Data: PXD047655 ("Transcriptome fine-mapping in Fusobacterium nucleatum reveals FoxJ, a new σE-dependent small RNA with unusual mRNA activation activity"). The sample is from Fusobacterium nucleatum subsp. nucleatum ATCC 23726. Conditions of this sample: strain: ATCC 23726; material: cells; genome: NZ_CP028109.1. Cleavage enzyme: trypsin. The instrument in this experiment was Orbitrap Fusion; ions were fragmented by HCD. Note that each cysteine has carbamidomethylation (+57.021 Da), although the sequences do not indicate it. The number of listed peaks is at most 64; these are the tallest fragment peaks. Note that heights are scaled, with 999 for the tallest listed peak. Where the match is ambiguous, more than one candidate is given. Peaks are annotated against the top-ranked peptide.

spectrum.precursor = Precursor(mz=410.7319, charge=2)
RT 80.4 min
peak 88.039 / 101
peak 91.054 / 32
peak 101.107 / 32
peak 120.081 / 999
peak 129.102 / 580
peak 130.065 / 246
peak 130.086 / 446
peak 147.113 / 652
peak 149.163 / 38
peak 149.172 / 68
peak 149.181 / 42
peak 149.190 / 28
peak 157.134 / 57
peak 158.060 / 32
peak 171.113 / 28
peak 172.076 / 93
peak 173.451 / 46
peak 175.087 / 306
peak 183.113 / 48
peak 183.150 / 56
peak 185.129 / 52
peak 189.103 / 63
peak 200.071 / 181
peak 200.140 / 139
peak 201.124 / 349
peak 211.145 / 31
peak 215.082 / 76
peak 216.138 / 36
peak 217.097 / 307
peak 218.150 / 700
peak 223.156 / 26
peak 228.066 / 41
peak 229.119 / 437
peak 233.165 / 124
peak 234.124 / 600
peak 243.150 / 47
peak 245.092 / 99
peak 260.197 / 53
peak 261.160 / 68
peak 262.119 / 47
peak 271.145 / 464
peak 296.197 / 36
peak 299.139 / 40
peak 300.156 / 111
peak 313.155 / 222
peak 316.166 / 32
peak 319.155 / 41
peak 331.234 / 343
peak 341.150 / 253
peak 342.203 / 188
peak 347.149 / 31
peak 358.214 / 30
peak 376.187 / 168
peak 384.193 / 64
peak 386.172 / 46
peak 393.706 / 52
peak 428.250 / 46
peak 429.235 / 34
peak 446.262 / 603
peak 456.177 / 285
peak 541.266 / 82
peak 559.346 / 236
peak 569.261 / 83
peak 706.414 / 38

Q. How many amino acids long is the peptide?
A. It has 7 residues.

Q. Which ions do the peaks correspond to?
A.
| m/z | ion |
|---|---|
| 147.113 | y_1+ |
| 218.150 | y_2+ |
| 331.234 | y_3+ |
| 446.262 | y_4+ |
| 559.346 | y_5+ |
| 706.414 | y_6+ |
| 262.119 | b_2+ |
| 129.102 | y_1-H2O+ |
| 130.086 | y_1-NH3+ |
| 200.140 | y_2-H2O+ |
| 201.124 | y_2-NH3+ |
| 428.250 | y_4-H2O+ |
| 429.235 | y_4-NH3+ |
| 245.092 | b_2-NH3+ |
| 234.124 | a_2+ |
| 157.134 | internal LA-CO |
| 185.129 | internal LA |
| 229.119 | internal LD |
| 233.165 | internal FL-CO |
| 261.160 | internal FL |
| 300.156 | internal DLA |
| 342.203 | internal LDL |
| 376.187 | internal FLD |
| 88.039 | imm. D |
| 101.107 | imm. K |
| 120.081 | imm. F |

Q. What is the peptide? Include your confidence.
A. NFLDLAK
Estimated probability: 99%
Alternatives: nothing close